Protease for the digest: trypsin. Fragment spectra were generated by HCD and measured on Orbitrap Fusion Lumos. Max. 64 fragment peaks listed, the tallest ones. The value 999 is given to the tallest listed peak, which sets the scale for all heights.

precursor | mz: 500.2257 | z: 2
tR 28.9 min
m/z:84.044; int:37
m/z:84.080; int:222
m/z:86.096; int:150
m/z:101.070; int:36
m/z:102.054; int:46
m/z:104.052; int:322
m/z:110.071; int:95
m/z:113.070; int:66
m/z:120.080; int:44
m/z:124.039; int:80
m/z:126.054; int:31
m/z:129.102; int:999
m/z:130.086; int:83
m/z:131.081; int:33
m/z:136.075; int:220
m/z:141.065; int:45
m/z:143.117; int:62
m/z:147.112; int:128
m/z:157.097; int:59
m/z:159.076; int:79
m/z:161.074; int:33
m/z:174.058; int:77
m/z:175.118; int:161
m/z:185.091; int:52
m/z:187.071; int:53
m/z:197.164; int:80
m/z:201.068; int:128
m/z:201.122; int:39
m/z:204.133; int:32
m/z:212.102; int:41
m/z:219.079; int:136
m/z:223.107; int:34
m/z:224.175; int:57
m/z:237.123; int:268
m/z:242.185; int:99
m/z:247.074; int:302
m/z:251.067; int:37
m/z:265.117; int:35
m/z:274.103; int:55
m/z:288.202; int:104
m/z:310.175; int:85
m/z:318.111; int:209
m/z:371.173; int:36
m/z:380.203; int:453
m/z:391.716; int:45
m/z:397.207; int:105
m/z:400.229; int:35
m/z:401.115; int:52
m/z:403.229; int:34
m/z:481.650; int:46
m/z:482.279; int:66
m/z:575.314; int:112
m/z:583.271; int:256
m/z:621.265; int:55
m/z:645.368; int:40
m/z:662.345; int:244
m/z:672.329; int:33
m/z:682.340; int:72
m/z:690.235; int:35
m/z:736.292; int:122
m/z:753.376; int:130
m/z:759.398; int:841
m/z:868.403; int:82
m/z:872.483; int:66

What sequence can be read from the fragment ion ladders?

The neutral mass is 998.437 Da for the 2+ precursor at m/z 500.2257.

The y series goes from the C-terminus, and its starting value is water plus a proton (19.018):
y1 147.112: +128.094 = K
y2 310.175: +163.063 = Y
y3 397.207: +87.032 = S
y? 583.271: +186.064 = perhaps W, or A + D, or E + G (order unknown)
y? 682.340: +99.069 = V
y? 753.376: +71.036 = A
y? 868.403: +115.027 = D
End of the y ladder to MH+: 131.04 = M

In the b series, reading runs from the N-terminus and begins at a proton (1.007):
b2 247.074: +246.067 = perhaps D + M (order unknown)
b3 318.111: +71.037 = A

What the steps support is MDAV<186.064>SYK; they leave the rest open.

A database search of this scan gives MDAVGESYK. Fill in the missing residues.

GE accounts for the 186.064 gap (calc. 186.064).
Whole peptide: calculated 998.438 Da, measured 998.437.

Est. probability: 99%
What each peak is:
- 147.112: y1
- 310.175: y2
- 397.207: y3
- 583.271: y5
- 682.340: y6
- 753.376: y7
- 868.403: y8
- 247.074: b2
- 318.111: b3
- 129.102: y1-H2O
- 130.086: y1-NH3
- 219.079: a2
- 274.103: internal GES
- 84.044: immonium E-H2O
- 84.080: immonium K-NH3
- 102.054: immonium E
- 104.052: immonium M
- 136.075: immonium Y